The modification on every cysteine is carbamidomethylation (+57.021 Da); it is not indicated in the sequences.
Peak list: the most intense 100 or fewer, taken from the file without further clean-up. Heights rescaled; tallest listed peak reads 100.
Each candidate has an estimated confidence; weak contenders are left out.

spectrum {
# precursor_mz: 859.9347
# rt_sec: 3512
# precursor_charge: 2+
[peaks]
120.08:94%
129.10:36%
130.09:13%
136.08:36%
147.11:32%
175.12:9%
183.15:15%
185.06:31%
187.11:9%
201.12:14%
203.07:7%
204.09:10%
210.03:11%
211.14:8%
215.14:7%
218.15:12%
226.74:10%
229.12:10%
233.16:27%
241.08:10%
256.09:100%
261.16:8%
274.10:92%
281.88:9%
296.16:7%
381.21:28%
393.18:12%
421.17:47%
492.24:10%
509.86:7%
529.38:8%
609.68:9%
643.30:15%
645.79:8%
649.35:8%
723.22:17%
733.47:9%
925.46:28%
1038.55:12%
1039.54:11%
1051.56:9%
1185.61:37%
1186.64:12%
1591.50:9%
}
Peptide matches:
1) DSAFIFLSQSLEYAK	0.99
Precursor error: -0.8 ppm
Explained intensity: 74%
From protein: Maestro heat-like repeat-containing protein family member 7 (MROH7, Q68CQ1)
Residues: 1194-1208
Organism: Homo sapiens
Precursor neutral mass: 1717.855 Da
Peak labels: 147.11 [y1], 218.15 [y2], 381.21 [y3], 925.46 [y8], 1038.55 [y9], 1185.61 [y10], 203.07 [b2], 274.10 [b3], 421.17 [b4], 129.10 [y1-H2O], 130.09 [y1-NH3], 201.12 [y2-NH3], 492.24 [y4-H2O], 185.06 [b2-H2O], 256.09 [b3-H2O], 393.18 [a4], 233.16 [int(FI-CO)], 261.16 [int(FI)], 120.08 [imm F], 136.08 [imm Y]

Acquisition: Organism(s): Homo sapiens. Experimental condition: material: ejaculated spermatozoa. Digestion: trypsin. MS/MS fragmentation: HCD.